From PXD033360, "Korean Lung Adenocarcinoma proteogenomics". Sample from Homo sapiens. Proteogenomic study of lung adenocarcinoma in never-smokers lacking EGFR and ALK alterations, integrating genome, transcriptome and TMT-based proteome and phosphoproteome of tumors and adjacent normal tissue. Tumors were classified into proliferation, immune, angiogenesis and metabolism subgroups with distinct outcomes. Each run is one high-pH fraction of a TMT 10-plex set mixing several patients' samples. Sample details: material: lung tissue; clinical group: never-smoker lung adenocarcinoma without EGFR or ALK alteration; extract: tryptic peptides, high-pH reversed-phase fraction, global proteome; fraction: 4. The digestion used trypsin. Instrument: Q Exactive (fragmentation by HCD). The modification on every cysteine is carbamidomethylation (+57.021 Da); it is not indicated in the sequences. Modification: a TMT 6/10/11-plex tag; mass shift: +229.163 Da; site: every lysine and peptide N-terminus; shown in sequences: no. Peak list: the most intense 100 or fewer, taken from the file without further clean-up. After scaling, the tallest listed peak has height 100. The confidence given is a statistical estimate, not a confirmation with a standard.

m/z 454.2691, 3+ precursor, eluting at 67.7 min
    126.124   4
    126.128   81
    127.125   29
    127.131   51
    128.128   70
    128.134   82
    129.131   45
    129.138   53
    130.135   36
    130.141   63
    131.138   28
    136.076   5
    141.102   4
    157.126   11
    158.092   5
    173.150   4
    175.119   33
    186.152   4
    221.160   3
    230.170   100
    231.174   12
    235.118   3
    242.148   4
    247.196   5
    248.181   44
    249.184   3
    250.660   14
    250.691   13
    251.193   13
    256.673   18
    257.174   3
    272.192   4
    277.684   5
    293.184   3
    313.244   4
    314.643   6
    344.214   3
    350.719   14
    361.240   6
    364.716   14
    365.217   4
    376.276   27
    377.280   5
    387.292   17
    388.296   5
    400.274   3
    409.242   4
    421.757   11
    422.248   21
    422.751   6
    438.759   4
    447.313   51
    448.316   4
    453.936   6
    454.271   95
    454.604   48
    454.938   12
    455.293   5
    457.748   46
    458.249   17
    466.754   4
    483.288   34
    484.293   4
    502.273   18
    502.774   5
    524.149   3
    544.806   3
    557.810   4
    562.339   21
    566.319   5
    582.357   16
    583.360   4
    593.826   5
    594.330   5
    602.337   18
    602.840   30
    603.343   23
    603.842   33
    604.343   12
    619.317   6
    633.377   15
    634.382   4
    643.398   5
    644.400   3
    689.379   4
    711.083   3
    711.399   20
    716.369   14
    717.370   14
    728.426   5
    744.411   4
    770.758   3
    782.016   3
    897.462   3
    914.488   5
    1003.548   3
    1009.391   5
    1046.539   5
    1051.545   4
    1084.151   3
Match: NRVEADAK
Probability: 99%
Modified residues: only the fixed ones
Formula: C52[13C]8H103N15[15N]2O18
Theoretical neutral mass: 1359.7876 Da
Intensity explained: 68%
Bonds covered: 6 of 7
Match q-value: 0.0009
Protein's organism: Homo sapiens
Neutral mass: 1359.785 Da
Residues whose order the peaks leave open: V3-E4
Fragment assignments: 230.170 = tag ion, 454.271 = precursor+++, 128.134 = reporter ion, 126.128 = reporter ion, 128.128 = reporter ion, 130.141 = reporter ion, 129.138 = reporter ion, 127.131 = reporter ion, 447.313 = y2, 454.604 = precursor+++ M+1, 457.748 = b6++, 129.131 = reporter ion, 130.135 = reporter ion, 483.288 = b2-NH3, 127.125 = reporter ion, 131.138 = reporter ion, 376.276 = y1, 562.339 = y3, 711.399 = b4-NH3, 458.249 = b6++ M+1, 582.357 = b3-NH3, 633.377 = y4, 364.716 = b4++, 250.660 = b2++, 231.174 = tag ion M+1, 454.938 = precursor+++ M+2, 914.488 = b6, 377.280 = y1 M+1, 728.426 = b4, 448.316 = y2 M+1, 634.382 = y4 M+1, 365.217 = b4++ M+1, 583.360 = b3-NH3 M+1, 126.124 = reporter ion, 744.411 = y5-H2O, 484.293 = b2-NH3 M+1, 242.148 = b2-NH3++, 344.214 = b1, 897.462 = b6-NH3